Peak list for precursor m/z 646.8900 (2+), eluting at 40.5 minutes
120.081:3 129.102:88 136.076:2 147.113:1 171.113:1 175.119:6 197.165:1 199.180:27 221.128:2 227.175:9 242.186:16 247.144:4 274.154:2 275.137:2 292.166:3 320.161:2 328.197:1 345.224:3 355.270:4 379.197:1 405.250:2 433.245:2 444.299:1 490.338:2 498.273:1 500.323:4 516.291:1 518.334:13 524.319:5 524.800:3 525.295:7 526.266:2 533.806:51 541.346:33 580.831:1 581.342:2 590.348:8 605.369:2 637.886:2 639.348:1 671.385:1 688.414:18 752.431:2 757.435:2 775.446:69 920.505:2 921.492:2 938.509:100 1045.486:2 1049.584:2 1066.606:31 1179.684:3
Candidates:
1. ILKYSFPVGLR | firm, 99%
Formula: C63H101N15O14; Bonds covered: 8 of 10
Annotation: 120.081: imm. F, 136.076: imm. Y, 171.113: internal GL, 175.119: y1, 199.180: a2, 227.175: b2, 242.186: internal LK, 292.166: internal KY, 328.197: y3-17, 345.224: y3, 355.270: b3, 379.197: internal KYS, 405.250: internal LKY, 490.338: a4, 500.323: b4-18, 518.334: b4, 524.319: y5-17, 524.800: y9-18(2+), 525.295: y9-17(2+), 526.266: internal KYSF, 533.806: y9(2+), 541.346: y5, 581.342: y10-18(2+), 590.348: y10(2+), 605.369: b5, 637.886: prec-18(2+), 671.385: y6-17, 688.414: y6, 752.431: b6, 757.435: y7-18, 775.446: y7, 920.505: y8-18, 938.509: y8, 1049.584: y9-17, 1066.606: y9, 1179.684: y10

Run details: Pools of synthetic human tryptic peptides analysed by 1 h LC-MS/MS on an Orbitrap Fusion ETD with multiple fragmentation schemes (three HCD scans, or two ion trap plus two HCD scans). Sample details: run type: standard. Fragmentation: HCD. Origin: chemical peptide synthesis.